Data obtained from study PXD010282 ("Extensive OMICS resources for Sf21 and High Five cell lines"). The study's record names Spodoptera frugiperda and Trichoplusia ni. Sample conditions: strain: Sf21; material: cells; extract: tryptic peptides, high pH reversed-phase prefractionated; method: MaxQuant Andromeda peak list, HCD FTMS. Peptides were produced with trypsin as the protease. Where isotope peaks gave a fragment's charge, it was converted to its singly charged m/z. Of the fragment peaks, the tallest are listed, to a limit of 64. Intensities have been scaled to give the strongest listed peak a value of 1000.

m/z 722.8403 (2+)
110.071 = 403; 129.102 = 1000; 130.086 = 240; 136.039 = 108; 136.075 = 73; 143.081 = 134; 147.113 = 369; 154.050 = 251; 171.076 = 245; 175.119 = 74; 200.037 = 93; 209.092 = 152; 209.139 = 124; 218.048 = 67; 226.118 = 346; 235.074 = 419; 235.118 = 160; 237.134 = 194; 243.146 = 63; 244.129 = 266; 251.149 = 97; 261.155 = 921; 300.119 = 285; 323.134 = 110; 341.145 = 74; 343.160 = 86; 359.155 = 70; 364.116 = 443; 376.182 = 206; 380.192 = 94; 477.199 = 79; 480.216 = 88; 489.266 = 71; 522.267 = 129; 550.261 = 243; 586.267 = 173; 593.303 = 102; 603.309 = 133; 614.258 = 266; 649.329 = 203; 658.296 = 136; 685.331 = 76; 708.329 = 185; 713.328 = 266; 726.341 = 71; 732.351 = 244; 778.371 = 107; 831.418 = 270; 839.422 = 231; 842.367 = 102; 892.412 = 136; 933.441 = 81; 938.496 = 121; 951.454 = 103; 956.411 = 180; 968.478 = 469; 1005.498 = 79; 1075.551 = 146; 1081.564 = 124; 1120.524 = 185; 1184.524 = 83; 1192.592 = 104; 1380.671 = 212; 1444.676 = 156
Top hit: SM[Oxidation]ELHVENLDNK, firm, 99%
Elemental formula: C59H97N17O23S | Theoretical neutral mass: 1443.6664 Da | Error: -0.2 ppm | Explained intensity: 76% | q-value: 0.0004 | Source protein: Calcyclin-binding protein (LOC118271747, A0A2H1X061) | Taxon: Spodoptera frugiperda | Residues whose order the peaks leave open: S1-M2
Peak assignments:
147.113,y1
261.155,y2
376.182,y3
489.266,y4
603.309,y5
732.351,y6
831.418,y7
968.478,y8
1081.564,y9
235.074,b2
364.116,b3
477.199,b4
614.258,b5
713.328,b6
842.367,b7
956.411,b8
1184.524,b10
129.102,y1-H2O
130.086,y1-NH3
243.146,y2-H2O
244.129,y2-NH3
359.155,y3-NH3
951.454,y8-NH3
1192.592,y10-H2O
171.076,b2-CH4SO
300.119,b3-CH4SO
550.261,b5-CH4SO
649.329,b6-CH4SO
778.371,b7-CH4SO
892.412,b8-CH4SO
1005.498,b9-CH4SO
1120.524,b10-CH4SO
586.267,a5
685.331,a6
1444.676,prec
209.139,HV-CO internal
237.134,HV internal
251.149,LH internal
343.160,VEN internal
380.192,ELH internal
480.216,HVEN internal
110.071,imm. H